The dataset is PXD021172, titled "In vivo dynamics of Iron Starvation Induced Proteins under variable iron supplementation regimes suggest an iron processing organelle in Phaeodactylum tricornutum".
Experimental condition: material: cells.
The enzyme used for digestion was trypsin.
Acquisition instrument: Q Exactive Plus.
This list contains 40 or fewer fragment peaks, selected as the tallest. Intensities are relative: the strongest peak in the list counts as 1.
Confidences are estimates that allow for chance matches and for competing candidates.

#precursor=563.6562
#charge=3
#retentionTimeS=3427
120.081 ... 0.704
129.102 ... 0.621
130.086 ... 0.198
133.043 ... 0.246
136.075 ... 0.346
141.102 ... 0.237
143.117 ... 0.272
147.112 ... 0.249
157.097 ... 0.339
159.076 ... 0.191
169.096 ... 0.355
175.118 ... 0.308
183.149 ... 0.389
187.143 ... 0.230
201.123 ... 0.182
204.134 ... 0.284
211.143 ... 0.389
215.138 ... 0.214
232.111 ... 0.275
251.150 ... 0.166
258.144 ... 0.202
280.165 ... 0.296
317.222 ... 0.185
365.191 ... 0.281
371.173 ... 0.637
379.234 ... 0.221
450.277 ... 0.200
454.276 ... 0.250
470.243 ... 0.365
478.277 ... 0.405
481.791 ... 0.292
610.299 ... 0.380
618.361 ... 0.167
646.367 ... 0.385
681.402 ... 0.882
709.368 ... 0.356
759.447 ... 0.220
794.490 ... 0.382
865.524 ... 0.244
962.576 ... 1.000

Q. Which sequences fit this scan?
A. VGTPLC(cam)VPALGGLHIGK
Certainty: near certain

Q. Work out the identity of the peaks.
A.
y1 147.112
y2 204.134
y4 454.276
y7 681.402
y8 794.490
y9 865.524
y10 962.576
y10^2 481.791
b2 157.097
b3 258.144
y1-NH3 130.086
b6-H2O 610.299
b7-H2O 709.368
a2 129.102
internal PA-CO 141.102
internal GT 159.076
internal PA 169.096
internal PL-CO 183.149
internal PL 211.143
internal LH 251.150
internal GGLH 365.191
internal PLC(cam) 371.173
internal PLC(cam)V 470.243
C(cam) immonium 133.043

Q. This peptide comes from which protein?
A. Eukaryotic translation initiation factor 5B (PTTT1_LOCUS49502, A0A8J9SIJ2), residues 501 to 517.

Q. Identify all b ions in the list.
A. b2 and b3.

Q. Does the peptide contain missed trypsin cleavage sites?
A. No missed sites.